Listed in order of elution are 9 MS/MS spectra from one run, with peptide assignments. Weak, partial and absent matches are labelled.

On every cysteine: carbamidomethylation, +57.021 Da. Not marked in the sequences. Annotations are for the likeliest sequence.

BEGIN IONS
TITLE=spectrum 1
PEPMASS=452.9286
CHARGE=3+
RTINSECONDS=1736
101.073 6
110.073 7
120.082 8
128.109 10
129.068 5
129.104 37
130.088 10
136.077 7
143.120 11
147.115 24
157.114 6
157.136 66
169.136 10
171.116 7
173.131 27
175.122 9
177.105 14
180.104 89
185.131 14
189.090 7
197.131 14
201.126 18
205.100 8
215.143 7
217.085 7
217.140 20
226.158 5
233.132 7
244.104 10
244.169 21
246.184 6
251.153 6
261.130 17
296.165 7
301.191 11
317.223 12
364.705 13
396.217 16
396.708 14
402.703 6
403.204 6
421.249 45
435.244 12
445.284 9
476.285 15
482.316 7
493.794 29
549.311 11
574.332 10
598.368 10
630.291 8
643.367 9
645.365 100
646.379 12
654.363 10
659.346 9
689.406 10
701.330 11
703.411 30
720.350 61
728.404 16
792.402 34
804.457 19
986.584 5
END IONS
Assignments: a_2 (101.073); b_2 (129.068); y_1-H2O (129.104); y_1-NH3 (130.088); imm. Y (136.077); y_1 (147.115); y_2-H2O (226.158); y_2 (244.169); y_4(2+) (251.153); y_8(2+) (493.794); y_9-H2O(2+) (549.311); y_5 (598.368); y_11(2+) (643.367); y_8 (986.584)
Proposed sequence: AGIEPYKPKEPK [90%]
Likely interfering peptide: LM[+15.9949]AEQGLK, charge 2, m/z 453.25; its peaks: b_2 (261.130); y_3 (317.223); y_4 (445.284); y_6 (645.365); y_7 (792.402)

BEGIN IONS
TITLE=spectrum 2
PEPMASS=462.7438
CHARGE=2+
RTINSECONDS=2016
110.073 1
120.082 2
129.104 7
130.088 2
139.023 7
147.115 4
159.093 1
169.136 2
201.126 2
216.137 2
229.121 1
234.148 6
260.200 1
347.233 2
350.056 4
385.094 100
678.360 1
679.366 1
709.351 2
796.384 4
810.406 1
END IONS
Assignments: imm. F (120.082); imm. W (159.093); b_2 (216.137); y_5 (709.351); y_6 (796.384)
Proposed sequence: KSSWFNR [90%]

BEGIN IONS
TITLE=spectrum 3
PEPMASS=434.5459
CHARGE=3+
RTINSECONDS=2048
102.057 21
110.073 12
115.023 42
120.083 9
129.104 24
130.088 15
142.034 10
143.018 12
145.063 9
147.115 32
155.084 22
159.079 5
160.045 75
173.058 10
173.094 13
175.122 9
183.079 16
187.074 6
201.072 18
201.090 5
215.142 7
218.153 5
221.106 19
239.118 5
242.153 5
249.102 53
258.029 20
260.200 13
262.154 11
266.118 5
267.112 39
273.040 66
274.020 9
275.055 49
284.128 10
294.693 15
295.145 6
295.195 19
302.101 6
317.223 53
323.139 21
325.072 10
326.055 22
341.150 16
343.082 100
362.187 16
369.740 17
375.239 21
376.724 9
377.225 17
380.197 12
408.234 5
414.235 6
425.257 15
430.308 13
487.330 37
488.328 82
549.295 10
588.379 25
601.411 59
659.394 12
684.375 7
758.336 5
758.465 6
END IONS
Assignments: imm. H (110.073); y_1-NH3 (130.088); y_1 (147.115); a_2 (215.142); y_6 (758.336)
Proposed sequence: IEGMLEEDTHK [60%]; alternatively none of these [40%]

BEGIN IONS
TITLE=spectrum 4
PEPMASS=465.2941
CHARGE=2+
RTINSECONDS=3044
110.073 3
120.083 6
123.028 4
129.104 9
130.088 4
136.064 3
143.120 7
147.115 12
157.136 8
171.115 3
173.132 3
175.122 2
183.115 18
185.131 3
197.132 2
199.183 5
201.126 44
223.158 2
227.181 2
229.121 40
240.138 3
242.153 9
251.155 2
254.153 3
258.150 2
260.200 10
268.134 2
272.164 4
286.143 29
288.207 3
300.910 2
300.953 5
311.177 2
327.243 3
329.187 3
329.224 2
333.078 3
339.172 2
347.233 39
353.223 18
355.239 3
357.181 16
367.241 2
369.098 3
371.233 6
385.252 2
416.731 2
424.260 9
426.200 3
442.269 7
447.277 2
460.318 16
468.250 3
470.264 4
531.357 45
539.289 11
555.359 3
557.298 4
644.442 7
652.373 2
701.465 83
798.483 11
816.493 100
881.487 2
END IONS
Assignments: y_1-H2O (129.104); y_1-NH3 (130.088); internal-GL-CO (143.120); y_1 (147.115); internal-LA-CO (157.136); internal-GL (171.115); internal-LA (185.131); a_2 (201.126); b_2 (229.121); internal-GLA (242.153); internal-AIS-H2O (254.153); a_3 (258.150); y_2 (260.200); b_3-H2O (268.134); internal-AIS (272.164); b_3 (286.143); y_3-H2O (329.224); y_3 (347.233); internal-GLAI (355.239); internal-DGLA (357.181); internal-LAIS (385.252); a_5 (442.269); y_4 (460.318); b_5 (470.264); y_5 (531.357); y_6 (644.442); b_7-H2O (652.373); y_7 (701.465); y_8-H2O (798.483); y_8 (816.493)
Proposed sequence: IDGLAISLK [95%]

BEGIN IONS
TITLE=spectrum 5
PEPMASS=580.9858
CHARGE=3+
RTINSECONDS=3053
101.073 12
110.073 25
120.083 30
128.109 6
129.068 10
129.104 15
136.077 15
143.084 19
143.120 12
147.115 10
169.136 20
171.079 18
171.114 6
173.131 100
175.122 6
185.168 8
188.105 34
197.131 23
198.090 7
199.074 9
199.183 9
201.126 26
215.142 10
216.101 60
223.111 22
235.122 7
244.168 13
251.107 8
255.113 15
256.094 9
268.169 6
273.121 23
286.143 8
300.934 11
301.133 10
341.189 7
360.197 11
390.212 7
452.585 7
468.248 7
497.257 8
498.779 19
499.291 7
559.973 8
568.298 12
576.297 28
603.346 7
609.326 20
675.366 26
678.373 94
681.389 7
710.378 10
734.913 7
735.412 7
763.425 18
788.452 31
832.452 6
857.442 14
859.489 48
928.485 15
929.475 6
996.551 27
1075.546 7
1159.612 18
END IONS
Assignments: imm. Q (101.073); imm. H (110.073); imm. Y (136.077); internal-GL-CO (143.120); internal-PV-CO (169.136); internal-GL (171.114); y_1 (175.122); a_2 (188.105); internal-PV (197.131); b_2-H2O (198.090); b_2-NH3 (199.074); b_2 (216.101); b_3-H2O (255.113); b_3-NH3 (256.094); internal-GLP (268.169); b_3 (273.121); internal-YH (301.133); internal-PVY (360.197); y_3 (390.212); b_9-H2O(2+) (468.248); internal-PVYH (497.257); y_8(2+) (498.779); internal-PVYHA (568.298); y_4 (576.297); y_5 (675.366); y_11(2+) (678.373); y_12(2+) (734.913); y_12(2+) iso1 (735.412); y_13(2+) (763.425); y_6 (788.452); y_7 (859.489); y_8 (996.551); y_9 (1159.612)
Proposed sequence: NTGLPVYHALVWQSR [99%]

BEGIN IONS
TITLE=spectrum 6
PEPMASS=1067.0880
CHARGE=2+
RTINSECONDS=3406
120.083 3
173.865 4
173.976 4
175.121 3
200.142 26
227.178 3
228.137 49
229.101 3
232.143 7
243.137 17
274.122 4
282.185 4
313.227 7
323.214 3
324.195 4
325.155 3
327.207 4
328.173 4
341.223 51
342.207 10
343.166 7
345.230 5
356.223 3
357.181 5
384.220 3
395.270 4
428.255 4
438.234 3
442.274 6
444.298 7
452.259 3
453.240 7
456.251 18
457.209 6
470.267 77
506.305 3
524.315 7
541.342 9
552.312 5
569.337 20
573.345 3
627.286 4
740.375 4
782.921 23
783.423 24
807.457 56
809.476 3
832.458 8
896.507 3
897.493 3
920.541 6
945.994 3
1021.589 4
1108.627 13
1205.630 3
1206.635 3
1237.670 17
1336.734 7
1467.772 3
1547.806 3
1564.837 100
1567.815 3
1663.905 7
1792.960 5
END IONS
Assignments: y_1 (175.121); a_2 (200.142); internal-LI (227.178); b_2 (228.137); internal-PM (229.101); y_2 (232.143); internal-IE (243.137); a_3 (313.227); b_3-H2O (323.214); b_3-NH3 (324.195); internal-VPM (328.173); b_3 (341.223); internal-IEV (342.207); y_3 (345.230); internal-LIE (356.223); a_4 (442.274); y_4 (444.298); b_4-H2O (452.259); b_4-NH3 (453.240); b_4 (470.267); a_5 (541.342); b_5-NH3 (552.312); b_5 (569.337); y_5 (573.345); y_14(2+) (782.921); y_14(2+) iso1 (783.423); y_7 (807.457); y_15(2+) (832.458); b_8 (896.507); y_8 (920.541); y_9 (1021.589); y_10 (1108.627); y_11 (1237.670); y_12 (1336.734); y_13 (1467.772); y_14-NH3 (1547.806); y_14 (1564.837); y_15 (1663.905); y_16 (1792.960)
Proposed sequence: NLIEVPMVESTIPHEVIGR [99%]

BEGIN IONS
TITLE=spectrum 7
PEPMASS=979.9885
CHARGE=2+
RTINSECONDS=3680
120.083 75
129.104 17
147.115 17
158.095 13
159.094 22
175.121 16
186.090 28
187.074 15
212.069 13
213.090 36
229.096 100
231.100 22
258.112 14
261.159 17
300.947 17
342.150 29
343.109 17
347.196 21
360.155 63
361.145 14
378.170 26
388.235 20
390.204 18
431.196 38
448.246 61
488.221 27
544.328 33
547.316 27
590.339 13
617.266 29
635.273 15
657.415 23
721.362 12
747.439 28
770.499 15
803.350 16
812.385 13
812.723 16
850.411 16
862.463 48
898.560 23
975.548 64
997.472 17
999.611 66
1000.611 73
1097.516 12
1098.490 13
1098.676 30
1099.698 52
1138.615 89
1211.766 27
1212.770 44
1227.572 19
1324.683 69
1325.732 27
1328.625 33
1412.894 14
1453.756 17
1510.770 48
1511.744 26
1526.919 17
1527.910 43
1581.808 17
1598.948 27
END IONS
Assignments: imm. F (120.083); y_1-H2O (129.104); y_1 (147.115); imm. W (159.094); internal-GE (187.074); b_2-H2O (213.090); b_2 (231.100); internal-AGE (258.112); y_3 (347.196); b_3-H2O (360.155); b_3 (378.170); b_4-H2O (431.196); y_4 (448.246); b_5-H2O (488.221); y_5 (547.316); b_6-H2O (617.266); b_6 (635.273); y_7 (747.439); b_7-H2O (803.350); y_8 (862.463); y_9 (975.548); b_9 (1097.516); y_10 (1138.615); y_11 (1324.683); y_12 (1453.756); y_13 (1510.770); y_14 (1581.808)
Proposed sequence: ETFAGEWYLDSLVTAEK [99%]

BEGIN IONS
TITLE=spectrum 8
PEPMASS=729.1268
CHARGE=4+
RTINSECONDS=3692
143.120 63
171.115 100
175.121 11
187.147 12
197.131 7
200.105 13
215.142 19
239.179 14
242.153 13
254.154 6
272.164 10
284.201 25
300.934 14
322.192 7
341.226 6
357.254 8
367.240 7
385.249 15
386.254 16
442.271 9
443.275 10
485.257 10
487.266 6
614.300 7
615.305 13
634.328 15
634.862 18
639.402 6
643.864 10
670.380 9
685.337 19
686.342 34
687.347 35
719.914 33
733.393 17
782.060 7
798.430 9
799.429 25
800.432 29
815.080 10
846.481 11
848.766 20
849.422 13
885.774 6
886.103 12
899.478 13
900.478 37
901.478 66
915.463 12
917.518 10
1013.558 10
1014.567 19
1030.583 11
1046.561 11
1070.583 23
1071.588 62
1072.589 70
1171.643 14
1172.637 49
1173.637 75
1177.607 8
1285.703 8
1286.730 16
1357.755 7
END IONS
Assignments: a_2 (143.120); b_2 (171.115); y_1 (175.121); b_3 (242.153); internal-IGI (284.201); y_5 (634.328); y_13-NH3(2+) (687.347); y_6 (733.393); y_22(3+) (782.060); y_23(3+) (815.080); y_7 (846.481); y_24(3+) (848.766); y_8 (917.518); y_9 (1046.561); y_10 (1177.607)
Proposed sequence: GLAQTVDM[+15.9949]AHEIGIAAAAMEAIVSDKER [75%]; alternatively GLAQTVDMAHEIGIAAAAM[+15.9949]EAIVSDKER [10%]
Localization is not certain.

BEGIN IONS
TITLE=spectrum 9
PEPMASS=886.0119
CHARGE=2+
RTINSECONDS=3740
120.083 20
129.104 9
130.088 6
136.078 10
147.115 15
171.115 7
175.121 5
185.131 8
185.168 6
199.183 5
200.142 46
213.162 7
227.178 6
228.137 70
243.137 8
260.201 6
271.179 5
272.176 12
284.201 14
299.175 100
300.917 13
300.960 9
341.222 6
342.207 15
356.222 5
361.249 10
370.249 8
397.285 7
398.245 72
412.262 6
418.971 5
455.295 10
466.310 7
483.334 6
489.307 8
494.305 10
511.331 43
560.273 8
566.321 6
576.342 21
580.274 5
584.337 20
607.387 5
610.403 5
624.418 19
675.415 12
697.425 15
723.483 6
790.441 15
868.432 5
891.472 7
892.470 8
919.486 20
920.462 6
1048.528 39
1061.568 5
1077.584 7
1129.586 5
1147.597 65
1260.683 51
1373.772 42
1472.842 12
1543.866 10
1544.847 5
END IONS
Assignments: y_1-H2O (129.104); y_1-NH3 (130.088); y_1 (147.115); internal-AV (171.115); internal-IA (185.131); internal-VL-CO (185.168); internal-LI-CO (199.183); a_2 (200.142); internal-VL (213.162); internal-LI (227.178); b_2 (228.137); y_2 (260.201); a_3 (271.179); internal-IAV (284.201); b_3 (299.175); internal-IVE (342.207); y_3 (361.249); a_4 (370.249); internal-IAVL (397.285); b_4 (398.245); internal-LIVE (455.295); a_5 (483.334); y_4 (489.307); b_5-NH3 (494.305); b_5 (511.331); y_5 (576.342); b_6-NH3 (607.387); b_6 (624.418); y_6 (675.415); b_7 (723.483); y_7 (790.441); y_8 (919.486); y_9 (1048.528); y_10-H2O (1129.586); y_10 (1147.597); y_11 (1260.683); y_12 (1373.772); y_13 (1472.842); y_14 (1543.866)
Proposed sequence: NIAVLIVEEDVSQTIK [99%]

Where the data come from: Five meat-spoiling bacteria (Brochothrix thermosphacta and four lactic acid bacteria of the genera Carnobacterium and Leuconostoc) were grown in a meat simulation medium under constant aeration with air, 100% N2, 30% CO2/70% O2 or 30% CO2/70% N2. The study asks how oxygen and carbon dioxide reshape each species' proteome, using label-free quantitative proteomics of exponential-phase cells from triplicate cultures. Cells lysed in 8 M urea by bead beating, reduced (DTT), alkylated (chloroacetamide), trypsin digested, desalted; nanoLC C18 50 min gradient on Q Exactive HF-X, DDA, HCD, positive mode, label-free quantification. Experimental condition: material: bacterial cells; medium: meat simulation medium; time: exponential growth phase. The digest was prepared with trypsin. Tandem mass spectra were obtained on Q Exactive HF-X by means of HCD fragmentation.